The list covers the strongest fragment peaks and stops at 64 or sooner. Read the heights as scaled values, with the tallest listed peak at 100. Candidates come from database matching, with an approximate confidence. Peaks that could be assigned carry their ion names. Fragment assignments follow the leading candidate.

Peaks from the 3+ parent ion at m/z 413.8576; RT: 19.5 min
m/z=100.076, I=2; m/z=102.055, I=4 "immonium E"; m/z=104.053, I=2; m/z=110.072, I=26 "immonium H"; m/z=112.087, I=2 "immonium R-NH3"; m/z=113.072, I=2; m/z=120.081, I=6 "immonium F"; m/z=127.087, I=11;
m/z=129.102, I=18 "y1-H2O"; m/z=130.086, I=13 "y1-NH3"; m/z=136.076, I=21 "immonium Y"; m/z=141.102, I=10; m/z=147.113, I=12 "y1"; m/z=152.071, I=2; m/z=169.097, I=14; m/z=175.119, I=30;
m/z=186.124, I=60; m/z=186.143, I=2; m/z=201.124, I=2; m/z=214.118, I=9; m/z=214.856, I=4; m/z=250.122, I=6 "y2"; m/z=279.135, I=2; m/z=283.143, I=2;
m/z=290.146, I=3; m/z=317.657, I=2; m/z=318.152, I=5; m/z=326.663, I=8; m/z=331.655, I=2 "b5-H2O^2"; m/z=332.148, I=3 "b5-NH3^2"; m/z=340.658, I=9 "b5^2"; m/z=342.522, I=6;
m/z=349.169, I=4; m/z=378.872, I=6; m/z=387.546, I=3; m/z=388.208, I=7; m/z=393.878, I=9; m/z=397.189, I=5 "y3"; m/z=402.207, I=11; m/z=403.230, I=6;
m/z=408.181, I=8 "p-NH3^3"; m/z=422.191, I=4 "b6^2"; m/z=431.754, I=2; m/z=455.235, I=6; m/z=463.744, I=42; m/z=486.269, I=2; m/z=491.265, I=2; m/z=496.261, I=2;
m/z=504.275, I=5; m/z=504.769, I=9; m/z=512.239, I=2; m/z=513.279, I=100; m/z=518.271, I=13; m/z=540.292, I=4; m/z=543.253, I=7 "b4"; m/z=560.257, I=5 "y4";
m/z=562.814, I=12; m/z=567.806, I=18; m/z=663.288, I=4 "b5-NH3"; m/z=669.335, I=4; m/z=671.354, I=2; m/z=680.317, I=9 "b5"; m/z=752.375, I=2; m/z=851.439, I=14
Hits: {"QREEHYFCK": "firm, 99%"}
Modifications: none; Formula: C54H78N16O16S; Precursor mass error: +0.6 ppm; Intensity explained: 26%; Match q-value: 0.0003; Observed mass: 1238.551 Da

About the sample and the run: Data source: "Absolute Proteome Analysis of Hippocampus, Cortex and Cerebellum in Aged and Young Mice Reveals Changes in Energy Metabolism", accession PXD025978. Taxon: Mus musculus. Recorded for this sample: strain: C57BL/10J; extract: SDS lysate, MED FASP LysC and trypsin digest. The protein sample was treated with trypsin for digestion. Spectra from Q Exactive HF, fragmentation method HCD.